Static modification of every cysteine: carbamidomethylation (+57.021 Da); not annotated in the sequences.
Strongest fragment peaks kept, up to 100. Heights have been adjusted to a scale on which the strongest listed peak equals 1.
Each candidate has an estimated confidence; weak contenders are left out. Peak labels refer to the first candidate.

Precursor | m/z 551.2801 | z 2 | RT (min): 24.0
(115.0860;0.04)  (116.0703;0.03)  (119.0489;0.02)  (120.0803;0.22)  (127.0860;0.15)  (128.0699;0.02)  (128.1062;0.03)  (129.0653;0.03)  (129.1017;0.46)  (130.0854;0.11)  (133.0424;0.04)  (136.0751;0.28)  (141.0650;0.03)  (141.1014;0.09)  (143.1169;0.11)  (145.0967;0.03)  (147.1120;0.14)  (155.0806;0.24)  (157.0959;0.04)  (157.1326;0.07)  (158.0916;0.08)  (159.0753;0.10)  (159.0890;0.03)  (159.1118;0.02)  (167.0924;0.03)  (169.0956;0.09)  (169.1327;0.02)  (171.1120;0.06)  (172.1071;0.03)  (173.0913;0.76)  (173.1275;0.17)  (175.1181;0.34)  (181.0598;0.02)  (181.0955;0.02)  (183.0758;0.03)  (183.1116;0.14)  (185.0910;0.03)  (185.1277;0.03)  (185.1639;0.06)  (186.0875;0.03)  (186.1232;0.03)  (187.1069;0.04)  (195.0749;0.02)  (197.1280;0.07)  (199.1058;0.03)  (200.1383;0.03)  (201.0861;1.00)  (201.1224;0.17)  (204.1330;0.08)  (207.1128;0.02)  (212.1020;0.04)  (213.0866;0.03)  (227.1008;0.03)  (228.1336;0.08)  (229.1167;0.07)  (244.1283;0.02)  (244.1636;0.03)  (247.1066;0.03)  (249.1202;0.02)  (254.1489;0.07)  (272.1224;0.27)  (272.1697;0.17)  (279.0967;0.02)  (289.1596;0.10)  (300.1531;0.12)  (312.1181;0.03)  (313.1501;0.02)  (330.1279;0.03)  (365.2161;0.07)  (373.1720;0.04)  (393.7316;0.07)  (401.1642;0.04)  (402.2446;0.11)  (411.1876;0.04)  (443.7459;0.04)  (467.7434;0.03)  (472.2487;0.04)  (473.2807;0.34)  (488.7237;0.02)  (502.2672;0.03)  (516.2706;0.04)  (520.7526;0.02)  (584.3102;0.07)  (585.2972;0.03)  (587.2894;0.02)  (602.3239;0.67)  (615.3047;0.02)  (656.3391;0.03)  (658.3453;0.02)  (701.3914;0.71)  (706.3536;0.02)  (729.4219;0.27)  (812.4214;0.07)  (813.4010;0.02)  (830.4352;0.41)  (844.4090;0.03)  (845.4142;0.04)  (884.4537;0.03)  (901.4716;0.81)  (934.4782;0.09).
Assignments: 175.1181 (y1 +R), 289.1596 (y2 +N), 402.2446 (y3 +L), 473.2807 (y4 +A), 602.3239 (y5 +E), 701.3914 (y6 +V), 830.4352 (y7 +E), 901.4716 (y8 +A), 201.0861 (b2 +AE), 272.1224 (b3 +A), 401.1642 (b4 +E), 813.4010 (b8), 158.0916 (y1-17), 584.3102 (y5-18), 585.2972 (y5-17), 812.4214 (y7-18), 183.0758 (b2-18), 173.0913 (a2), 244.1283 (a3), 373.1720 (a4), 157.1326 (internal AL-28), 185.1277 (internal AL), 200.1383 (internal LN-28), 201.1224 (internal EV-28), 228.1336 (internal LN), 229.1167 (internal EV), 300.1531 (internal AEV), 312.1181 (internal EAE-18), 330.1279 (internal EAE)
First choice: AEAEVEALNR, near certain, 99%
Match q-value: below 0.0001
Protein match: Cytosolic Fe-S cluster assembly factor NUBP1 homolog (PTTT1_LOCUS53760, A0A8J9X8T3)
Residues: 57-66
Order taken from the database: A1-E2

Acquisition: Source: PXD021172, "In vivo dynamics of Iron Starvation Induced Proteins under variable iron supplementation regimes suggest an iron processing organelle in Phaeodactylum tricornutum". The sample was sourced from Phaeodactylum tricornutum. Protease for the digest: trypsin. Note that the instrument was Q Exactive Plus.